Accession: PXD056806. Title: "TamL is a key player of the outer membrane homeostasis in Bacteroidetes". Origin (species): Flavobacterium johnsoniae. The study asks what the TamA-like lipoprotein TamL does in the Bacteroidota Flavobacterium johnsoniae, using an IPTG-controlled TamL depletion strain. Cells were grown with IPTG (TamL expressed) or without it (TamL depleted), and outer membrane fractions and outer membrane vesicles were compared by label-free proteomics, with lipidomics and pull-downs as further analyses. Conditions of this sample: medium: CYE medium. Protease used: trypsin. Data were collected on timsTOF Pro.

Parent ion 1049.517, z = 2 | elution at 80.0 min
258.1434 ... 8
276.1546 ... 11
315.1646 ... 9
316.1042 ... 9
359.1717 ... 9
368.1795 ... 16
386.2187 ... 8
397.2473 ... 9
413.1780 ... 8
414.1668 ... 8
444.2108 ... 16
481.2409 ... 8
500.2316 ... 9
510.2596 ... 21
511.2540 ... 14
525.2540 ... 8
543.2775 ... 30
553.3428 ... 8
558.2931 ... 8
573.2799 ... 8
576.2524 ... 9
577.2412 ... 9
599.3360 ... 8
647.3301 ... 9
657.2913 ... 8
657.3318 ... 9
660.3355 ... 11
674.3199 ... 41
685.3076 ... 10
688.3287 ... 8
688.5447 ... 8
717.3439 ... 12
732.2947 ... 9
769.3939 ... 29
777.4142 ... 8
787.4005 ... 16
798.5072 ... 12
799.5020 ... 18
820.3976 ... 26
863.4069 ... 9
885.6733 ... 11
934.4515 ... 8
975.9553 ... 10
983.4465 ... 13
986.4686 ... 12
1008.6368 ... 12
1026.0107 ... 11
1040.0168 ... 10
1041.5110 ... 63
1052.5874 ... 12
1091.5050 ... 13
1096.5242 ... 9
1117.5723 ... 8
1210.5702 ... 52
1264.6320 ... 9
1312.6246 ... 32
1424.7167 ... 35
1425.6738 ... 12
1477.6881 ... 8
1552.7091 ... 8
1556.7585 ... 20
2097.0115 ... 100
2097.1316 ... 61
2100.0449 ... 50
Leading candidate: VNTDLMITNLYFYYAEK (prob. 99%)
Chemical formula: C98H144N20O29S | Explained intensity: 31% | Bonds covered: 10 of 16 | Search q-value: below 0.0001
Peak assignments:
- 258.1434: y2-H2O
- 276.1546: y2
- 315.1646: b3
- 444.2108: internal-NTDL
- 510.2596: y4
- 543.2775: b5
- 657.2913: b6-NH3
- 674.3199: b6
- 769.3939: b7-H2O
- 787.4005: b7
- 820.3976: y6
- 934.4515: y15-NH3 2+
- 983.4465: y7
- 1096.5242: y8
- 1210.5702: y9
- 1424.7167: y11